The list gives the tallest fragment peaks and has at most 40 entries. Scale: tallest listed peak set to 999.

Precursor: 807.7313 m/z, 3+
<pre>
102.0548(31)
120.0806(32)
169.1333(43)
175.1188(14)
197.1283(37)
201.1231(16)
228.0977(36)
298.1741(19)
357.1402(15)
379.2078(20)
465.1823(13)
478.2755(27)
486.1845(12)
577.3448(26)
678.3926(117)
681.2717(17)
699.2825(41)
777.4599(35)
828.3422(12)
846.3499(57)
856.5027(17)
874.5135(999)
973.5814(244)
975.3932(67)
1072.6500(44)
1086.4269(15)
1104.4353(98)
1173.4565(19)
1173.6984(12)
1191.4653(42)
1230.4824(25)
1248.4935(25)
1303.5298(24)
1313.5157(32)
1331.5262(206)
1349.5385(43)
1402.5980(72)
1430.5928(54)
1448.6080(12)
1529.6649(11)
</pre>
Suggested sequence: LGM(+15.99)M(+15.99)SFFEESGTVVPVTVVGFR
Est. probability: 99%
Chemical formula: C109H169N25O33S2
Error: -1.5 ppm
Share of listed intensity explained: 93%
Residues whose order the peaks leave open: L1-M4, S5-F6, G20-F21
Fragment annotation:
102.0548	Imm-E
120.0806	Imm-F
169.1333	int. VP-CO
175.1188	y1+
197.1283	int. VP
201.1231	int. TV
298.1741	int. PVT
379.2078	y3+
465.1823	b4+
478.2755	y4+
577.3448	y5+
678.3926	y6+
681.2717	b6-H2O+
699.2825	b6+
777.4599	y7+
828.3422	b7-H2O+
846.3499	b7+
856.5027	y8-H2O+
874.5135	y8+
973.5814	y9+
975.3932	b8+
1072.6500	y10+
1086.4269	b9-H2O+
1104.4353	b9+
1173.4565	b10-H2O+
1173.6984	y11+
1191.4653	b10+
1230.4824	b11-H2O+
1248.4935	b11+
1331.5262	b12-H2O+
1349.5385	b12+
1430.5928	b13-H2O+
1448.6080	b13+
1529.6649	b14-H2O+

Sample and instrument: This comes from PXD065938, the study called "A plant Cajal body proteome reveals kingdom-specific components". Biological source: Nicotiana benthamiana. Sample details: material: leaf nuclear fractions and isolated Cajal bodies; extract: fluorescence-activated sorted nuclei and particles, crosslink reversed; method: label-free, Orbitrap Exploris 480, top20 HCD; pooled peak list. Enzymatic digestion was performed using trypsin. Fragment peaks have been charge-reduced to 1+ wherever their charge could be determined.